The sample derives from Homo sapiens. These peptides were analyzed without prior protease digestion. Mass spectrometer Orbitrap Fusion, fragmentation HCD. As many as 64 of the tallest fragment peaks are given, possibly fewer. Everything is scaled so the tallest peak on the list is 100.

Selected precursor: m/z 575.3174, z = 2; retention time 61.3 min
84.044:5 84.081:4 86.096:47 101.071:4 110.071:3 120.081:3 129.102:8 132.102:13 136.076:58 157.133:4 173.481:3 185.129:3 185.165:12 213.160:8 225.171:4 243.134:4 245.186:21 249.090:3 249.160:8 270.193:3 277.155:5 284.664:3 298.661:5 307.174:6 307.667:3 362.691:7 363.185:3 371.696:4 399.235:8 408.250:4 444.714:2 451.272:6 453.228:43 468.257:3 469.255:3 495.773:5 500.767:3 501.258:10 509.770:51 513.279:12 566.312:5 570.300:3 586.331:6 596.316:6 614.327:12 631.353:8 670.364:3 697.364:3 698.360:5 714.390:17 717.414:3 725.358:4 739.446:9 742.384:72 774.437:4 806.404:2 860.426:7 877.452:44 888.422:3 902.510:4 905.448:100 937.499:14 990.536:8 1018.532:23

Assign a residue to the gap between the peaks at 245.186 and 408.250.
Measured gap 163.064 versus residue mass 163.063: a match to tyrosine (Y).

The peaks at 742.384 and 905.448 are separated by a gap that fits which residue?
Taking the difference yields 163.064, in agreement with tyrosine (Y), residue mass 163.063.

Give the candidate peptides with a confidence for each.
RLENTQYLL - 99%

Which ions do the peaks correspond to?
imm. E-H2O at 84.04; imm. L/I at 86.10; imm. Q at 101.07; y1 at 132.10; imm. Y at 136.08; int LE at 243.13; y2 at 245.19; int YL-CO at 249.16; b2 at 270.19; int YL at 277.16; b5-H2O²⁺ at 298.66; b5²⁺ at 307.67; b6-H2O²⁺ at 362.69; b6-NH3²⁺ at 363.19; b6²⁺ at 371.70; b3 at 399.24; y3 at 408.25; b7-NH3²⁺ at 444.71; b7²⁺ at 453.23; b8-H2O²⁺ at 500.77; b8-NH3²⁺ at 501.26; b8²⁺ at 509.77; b4 at 513.28; prec-H2O²⁺ at 566.31; a5 at 586.33; b5-H2O at 596.32; b5 at 614.33; a6 at 714.39; b6-NH3 at 725.36; b6 at 742.38; a7 at 877.45; b7-NH3 at 888.42; b7 at 905.45; a8 at 990.54; b8 at 1018.53

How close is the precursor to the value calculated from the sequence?
Theory gives m/z 575.3168; the error is then +1.1 ppm.

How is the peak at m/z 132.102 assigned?
The annotation at m/z 132.102 is y1, which stands for the last residue (L), charge 1+.